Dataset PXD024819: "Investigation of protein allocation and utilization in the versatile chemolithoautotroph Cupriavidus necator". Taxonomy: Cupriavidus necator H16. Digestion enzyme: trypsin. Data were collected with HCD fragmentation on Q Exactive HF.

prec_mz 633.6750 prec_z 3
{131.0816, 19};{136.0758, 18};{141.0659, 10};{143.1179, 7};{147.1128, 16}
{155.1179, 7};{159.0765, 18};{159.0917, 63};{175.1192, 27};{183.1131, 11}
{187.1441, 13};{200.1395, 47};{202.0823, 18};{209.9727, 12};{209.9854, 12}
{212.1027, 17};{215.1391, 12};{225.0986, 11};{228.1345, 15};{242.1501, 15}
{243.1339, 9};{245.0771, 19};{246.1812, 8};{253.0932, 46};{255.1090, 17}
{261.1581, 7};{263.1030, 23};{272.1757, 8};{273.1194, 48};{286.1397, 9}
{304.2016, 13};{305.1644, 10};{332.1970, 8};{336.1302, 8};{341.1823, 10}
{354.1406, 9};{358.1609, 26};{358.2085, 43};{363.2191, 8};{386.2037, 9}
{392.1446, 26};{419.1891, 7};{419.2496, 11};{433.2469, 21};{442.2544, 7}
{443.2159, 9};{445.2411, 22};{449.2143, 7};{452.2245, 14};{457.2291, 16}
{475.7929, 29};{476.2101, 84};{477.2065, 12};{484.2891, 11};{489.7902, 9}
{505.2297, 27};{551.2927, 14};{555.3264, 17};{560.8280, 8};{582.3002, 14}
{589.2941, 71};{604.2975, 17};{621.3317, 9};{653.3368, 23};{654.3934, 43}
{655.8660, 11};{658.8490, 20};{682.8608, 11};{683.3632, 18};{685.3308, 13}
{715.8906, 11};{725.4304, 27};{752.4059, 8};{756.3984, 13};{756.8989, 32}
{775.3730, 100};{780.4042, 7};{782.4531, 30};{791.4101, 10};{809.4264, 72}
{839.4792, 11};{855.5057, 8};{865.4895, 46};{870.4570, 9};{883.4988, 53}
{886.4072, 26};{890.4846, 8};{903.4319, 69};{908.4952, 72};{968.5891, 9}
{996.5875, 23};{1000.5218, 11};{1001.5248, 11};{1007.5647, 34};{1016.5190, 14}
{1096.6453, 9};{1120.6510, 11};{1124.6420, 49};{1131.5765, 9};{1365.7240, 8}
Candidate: IRVDAVAGTLQWLGDER, 0.99
Mass error: +1.1 ppm; Explained intensity: 47%; Cleavages seen: 12 of 16; Protein match: Phosphogluconate dehydratase (edd1, Q0KCF2); Measured neutral mass: 1898.003 Da
Identified fragments:
- 131.0816: int GT-CO
- 141.0659: int GT-H2O
- 159.0765: int GT
- 159.0917: immonium W
- 175.1192: y1
- 187.1441: int TL-CO
- 215.1391: int TL
- 228.1345: int VAG
- 242.1501: int LQ
- 245.0771: int DE
- 286.1397: int VDA
- 363.2191: b7^2
- 419.1891: y3
- 433.2469: b9-H2O^2
- 442.2544: b9^2
- 443.2159: y7-H2O^2
- 452.2245: y7^2
- 476.2101: y4
- 484.2891: b4
- 489.7902: b10-H2O^2
- 555.3264: b5
- 589.2941: y5
- 654.3934: b6
- 655.8660: b12^2
- 725.4304: b7
- 775.3730: y6
- 782.4531: b8
- 855.5057: a9
- 865.4895: b9-H2O
- 883.4988: b9
- 886.4072: y7-NH3
- 903.4319: y7
- 968.5891: a10
- 996.5875: b10
- 1016.5190: y8
- 1096.6453: a11
- 1124.6420: b11